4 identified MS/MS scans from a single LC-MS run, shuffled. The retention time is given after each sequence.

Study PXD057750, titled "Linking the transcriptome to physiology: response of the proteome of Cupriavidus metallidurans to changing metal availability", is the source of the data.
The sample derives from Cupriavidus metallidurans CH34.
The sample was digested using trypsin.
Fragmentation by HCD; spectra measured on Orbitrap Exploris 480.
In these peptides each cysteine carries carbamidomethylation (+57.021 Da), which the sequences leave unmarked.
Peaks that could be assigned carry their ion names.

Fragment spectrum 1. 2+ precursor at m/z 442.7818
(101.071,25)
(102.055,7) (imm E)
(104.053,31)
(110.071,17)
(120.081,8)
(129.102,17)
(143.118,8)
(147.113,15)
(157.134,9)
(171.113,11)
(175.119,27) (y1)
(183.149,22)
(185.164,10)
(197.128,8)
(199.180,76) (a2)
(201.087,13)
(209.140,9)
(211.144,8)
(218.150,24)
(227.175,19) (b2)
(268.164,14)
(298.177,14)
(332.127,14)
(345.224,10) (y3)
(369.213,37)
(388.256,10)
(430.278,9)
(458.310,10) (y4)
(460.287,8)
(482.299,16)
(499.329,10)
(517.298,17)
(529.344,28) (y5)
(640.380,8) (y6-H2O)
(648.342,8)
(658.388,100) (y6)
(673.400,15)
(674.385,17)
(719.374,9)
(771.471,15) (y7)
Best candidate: LIEALGLR (0.99)
Recorded at 93.4 min

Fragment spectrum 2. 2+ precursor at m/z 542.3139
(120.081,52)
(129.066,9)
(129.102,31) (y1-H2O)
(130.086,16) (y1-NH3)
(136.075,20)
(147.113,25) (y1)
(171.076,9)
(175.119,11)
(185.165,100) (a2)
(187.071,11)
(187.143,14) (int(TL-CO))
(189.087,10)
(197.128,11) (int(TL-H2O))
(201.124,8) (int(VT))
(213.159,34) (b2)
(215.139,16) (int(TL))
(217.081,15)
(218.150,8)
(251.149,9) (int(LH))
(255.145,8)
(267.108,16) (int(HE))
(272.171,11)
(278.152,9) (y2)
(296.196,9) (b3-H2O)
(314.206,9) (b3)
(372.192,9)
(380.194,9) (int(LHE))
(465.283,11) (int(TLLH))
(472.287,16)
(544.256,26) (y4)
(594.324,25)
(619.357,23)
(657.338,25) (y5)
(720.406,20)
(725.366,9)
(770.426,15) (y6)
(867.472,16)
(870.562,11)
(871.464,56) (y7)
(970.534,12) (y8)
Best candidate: LVTLLHEMK (0.99)
Recorded at 83.9 min

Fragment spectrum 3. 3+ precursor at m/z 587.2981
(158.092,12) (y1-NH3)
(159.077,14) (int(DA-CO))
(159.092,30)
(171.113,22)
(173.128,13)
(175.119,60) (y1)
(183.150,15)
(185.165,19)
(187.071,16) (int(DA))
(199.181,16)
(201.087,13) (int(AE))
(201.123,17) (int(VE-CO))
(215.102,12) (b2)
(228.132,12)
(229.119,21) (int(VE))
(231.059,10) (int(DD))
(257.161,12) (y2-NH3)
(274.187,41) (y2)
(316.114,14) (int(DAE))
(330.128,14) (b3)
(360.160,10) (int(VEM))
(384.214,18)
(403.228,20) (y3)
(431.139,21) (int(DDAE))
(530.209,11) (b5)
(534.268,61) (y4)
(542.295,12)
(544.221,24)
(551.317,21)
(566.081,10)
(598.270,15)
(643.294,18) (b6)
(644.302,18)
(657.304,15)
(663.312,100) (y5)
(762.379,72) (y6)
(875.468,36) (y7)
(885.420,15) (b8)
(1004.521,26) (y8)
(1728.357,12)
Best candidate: VDDAELLELVEMEVR (0.99)
Recorded at 151.7 min

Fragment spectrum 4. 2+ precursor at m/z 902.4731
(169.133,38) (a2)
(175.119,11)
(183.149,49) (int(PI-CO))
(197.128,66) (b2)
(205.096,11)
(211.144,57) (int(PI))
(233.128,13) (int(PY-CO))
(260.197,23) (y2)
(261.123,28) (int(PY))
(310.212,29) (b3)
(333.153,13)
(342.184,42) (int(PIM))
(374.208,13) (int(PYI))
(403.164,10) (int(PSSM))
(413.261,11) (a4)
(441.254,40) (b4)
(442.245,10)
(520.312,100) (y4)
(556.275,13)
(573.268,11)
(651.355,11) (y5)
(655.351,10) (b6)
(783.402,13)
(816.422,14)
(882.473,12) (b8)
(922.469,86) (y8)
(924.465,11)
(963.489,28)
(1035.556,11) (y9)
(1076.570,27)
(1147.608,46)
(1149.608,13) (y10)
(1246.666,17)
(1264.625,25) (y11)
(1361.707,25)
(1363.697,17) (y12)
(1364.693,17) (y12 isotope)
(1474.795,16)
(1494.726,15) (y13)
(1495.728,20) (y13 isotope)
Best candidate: VPIMVDNLPSSMPYIK (0.99)
Recorded at 154.1 min